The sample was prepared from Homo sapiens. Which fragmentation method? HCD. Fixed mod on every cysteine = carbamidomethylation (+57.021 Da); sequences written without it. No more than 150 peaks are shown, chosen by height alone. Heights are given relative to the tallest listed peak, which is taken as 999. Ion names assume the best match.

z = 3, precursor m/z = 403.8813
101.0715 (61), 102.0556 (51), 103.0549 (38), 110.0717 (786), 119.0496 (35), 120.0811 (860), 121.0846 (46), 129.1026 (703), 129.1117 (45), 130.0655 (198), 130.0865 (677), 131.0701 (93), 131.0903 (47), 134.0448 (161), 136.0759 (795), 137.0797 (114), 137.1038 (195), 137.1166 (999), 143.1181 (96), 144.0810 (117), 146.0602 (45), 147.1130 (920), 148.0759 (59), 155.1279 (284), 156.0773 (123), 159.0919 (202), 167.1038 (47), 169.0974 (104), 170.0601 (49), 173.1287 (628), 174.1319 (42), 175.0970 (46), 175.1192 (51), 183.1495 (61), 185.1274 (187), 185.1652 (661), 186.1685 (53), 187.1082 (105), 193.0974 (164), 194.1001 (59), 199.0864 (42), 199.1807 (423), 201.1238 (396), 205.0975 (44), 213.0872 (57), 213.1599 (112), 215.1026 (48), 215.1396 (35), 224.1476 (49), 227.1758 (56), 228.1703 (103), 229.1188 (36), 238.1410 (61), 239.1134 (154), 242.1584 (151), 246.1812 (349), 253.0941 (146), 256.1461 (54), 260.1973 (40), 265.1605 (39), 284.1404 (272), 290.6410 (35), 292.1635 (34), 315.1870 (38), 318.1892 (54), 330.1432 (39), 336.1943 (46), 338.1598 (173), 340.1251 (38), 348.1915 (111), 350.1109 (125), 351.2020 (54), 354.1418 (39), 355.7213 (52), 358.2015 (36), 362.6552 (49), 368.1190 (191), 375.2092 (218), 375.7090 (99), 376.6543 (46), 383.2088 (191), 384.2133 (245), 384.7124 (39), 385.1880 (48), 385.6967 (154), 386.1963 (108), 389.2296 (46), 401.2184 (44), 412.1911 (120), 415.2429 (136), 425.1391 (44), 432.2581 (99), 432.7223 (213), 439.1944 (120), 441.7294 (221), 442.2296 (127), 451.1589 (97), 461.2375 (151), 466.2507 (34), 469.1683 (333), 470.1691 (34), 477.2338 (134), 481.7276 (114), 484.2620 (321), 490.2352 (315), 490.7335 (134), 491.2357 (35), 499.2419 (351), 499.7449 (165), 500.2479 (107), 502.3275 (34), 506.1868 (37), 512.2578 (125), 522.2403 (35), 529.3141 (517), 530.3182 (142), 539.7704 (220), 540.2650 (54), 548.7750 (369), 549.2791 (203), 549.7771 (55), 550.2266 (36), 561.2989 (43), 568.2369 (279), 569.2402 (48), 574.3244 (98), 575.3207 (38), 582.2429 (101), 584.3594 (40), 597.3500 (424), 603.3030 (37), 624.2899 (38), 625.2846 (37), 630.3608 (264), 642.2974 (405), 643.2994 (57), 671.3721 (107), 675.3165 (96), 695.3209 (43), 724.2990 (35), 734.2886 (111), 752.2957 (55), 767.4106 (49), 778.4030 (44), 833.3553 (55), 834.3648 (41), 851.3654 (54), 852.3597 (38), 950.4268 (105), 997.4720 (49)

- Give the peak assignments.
  y1 +K 147.11 | y2 +V 246.18 | y3 +W 432.26 | y4 +P 529.31 | y4(2+) 265.16 | y5 +T 630.36 | y6(2+) +H 384.21 | y7(2+) +D 441.73 | y8 +D 997.47 | y8(2+) 499.24 | y9(2+) +V 548.78 | b2 +IV 213.16 | b5(2+) +DDH 290.64 | y1-H2O 129.10 | y1-NH3 130.09 | y2-H2O 228.17 | y6-H2O(2+) 375.21 | y7-H2O(2+) 432.72 | y8-H2O(2+) 490.24 | y9-H2O(2+) 539.77 | y9-NH3(2+) 540.27 | a2 185.17 | int. DHT 354.14 | int. DDH 368.12 | int. PWV 383.21 | int. TPW 385.19 | int. DDHT 469.17 | immonium H 110.07 | immonium W 159.09 | y1-NH3 M+1 131.09 | a2 M+1 186.17 | y6-H2O(2+) M+1 375.71 | y6(2+) M+1 384.71 | y7(2+) M+1 442.23 | int. DDHT M+1 470.17 | y8-H2O(2+) M+1 490.73 | y8-H2O(2+) M+2 491.24 | y8(2+) M+1 499.74 | y8(2+) M+2 500.25 | y4 M+1 530.32 | y9(2+) M+1 549.28 | y9(2+) M+2 549.78

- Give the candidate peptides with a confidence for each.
  IVDDHTPWVK (99%)

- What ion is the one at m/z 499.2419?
  The peak at m/z 499.2419 is assigned to y8(2+), which represents the last 8 residues (DDHTPWVK), charge 2+.

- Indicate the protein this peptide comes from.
  Putative lipid scramblase CLPTM1 (CLPTM1, O96005), residues 246 to 255.

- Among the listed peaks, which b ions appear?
  b2 and b5.